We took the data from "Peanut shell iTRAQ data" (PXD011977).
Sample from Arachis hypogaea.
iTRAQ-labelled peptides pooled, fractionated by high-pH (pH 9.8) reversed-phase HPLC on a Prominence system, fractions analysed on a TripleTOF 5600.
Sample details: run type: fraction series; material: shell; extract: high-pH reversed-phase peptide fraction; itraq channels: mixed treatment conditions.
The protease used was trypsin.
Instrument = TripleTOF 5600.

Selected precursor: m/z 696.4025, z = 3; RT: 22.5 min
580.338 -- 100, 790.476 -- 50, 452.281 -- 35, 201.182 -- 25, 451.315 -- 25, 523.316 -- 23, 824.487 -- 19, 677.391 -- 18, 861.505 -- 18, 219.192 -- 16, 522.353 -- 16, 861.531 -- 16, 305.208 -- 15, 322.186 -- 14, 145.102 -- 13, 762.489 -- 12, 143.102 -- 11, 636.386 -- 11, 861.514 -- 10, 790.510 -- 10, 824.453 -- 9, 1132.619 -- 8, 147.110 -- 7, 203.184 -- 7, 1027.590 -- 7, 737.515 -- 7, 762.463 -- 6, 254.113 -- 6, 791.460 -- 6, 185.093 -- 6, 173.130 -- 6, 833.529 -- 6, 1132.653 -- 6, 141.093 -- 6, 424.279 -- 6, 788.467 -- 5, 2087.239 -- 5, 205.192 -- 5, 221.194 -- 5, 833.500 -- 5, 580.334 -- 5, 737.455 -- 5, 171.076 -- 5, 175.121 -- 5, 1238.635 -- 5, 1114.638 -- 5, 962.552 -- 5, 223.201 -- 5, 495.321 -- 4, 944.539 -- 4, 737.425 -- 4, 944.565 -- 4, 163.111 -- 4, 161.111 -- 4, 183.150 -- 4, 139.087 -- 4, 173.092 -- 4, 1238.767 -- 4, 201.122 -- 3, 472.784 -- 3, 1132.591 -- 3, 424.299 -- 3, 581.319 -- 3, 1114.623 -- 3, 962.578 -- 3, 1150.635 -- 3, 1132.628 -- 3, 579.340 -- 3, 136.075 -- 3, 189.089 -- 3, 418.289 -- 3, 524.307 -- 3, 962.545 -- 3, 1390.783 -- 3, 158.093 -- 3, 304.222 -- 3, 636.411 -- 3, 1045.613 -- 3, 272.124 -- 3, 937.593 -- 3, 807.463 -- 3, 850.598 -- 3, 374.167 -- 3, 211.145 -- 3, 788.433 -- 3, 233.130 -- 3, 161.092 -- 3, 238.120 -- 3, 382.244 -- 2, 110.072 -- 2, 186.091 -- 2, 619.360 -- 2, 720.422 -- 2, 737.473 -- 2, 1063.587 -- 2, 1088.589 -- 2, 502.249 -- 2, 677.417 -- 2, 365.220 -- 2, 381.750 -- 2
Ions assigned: y1+ = 451.315, y2+ = 522.353, y3+ = 636.386, y4+ = 737.455, y5+ = 824.487, b1+ = 452.281, b2+ = 523.316, b3+ = 580.338, b4+ = 677.391, b5+ = 790.476, b6+ = 861.514, b7+ = 962.552, b9+ = 1150.635, y3-NH3+ = 619.360, y4-NH3+ = 720.422, y5-NH3+ = 807.463, b7-H2O+ = 944.539, b8-H2O+ = 1045.613, b9-H2O+ = 1132.628, a1+ = 424.279, a2+ = 495.321, internal AT = 173.092, internal SI-CO = 173.130, internal PL-CO = 183.150, internal SI = 201.122, internal PL = 211.145, internal STNA = 374.167
Best candidate: [iTRAQ8plex]-FAGPLATTSISTNAK[iTRAQ8plex] (prob. 0.99)
Modified residues: an iTRAQ 8-plex tag on the N-terminus and an iTRAQ 8-plex tag on K15
Molecular formula: C79[13C]14H155N23[15N]2O28
Mass error: -1.3 ppm
Source protein: Plastid lipid-associated protein/fibrillin conserved domain-containing protein (Ahy_A04g021162, A0A445DJV5)
Measured neutral mass: 2086.186 Da